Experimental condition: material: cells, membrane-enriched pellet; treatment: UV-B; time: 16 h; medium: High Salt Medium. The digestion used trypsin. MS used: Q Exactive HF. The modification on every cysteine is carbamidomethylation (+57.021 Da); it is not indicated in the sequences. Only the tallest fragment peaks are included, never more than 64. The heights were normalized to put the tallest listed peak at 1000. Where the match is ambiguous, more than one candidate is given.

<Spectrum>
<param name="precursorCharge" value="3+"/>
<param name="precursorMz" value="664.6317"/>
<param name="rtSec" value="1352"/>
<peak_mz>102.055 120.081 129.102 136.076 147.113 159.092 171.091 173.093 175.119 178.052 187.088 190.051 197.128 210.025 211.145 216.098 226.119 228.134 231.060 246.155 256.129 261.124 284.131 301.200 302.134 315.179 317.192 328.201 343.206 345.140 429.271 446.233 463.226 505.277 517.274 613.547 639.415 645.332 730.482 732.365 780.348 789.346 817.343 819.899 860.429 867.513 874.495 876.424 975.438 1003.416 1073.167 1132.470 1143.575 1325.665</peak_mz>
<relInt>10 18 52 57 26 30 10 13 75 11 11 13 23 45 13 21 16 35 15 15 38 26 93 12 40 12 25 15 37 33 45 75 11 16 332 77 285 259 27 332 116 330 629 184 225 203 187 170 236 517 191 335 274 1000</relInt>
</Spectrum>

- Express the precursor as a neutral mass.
  1990.873 Da, from (m/z − 1.00728) × 3.

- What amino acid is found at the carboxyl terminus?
  It is arginine (R).

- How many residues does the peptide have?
  The peptide has 17 residues.

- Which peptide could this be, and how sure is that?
  [Gln->pyro-Glu]-QEADRAYWEQSQAEAAR [near certain, 99%]

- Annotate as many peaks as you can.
  b7+ (817.343), b8+ (1003.416), b9+ (1132.470), y5+ (517.274), y7+ (732.365), y6+ (645.332), a8+ (975.438), y8+ (860.429), y15++ (876.424), y4+ (446.233), y1+ (175.119), imm. Y (136.076), int(EQS) (345.140), imm. W (159.092), y3+ (317.192), int(QS) (216.098), y2+ (246.155), imm. E (102.055)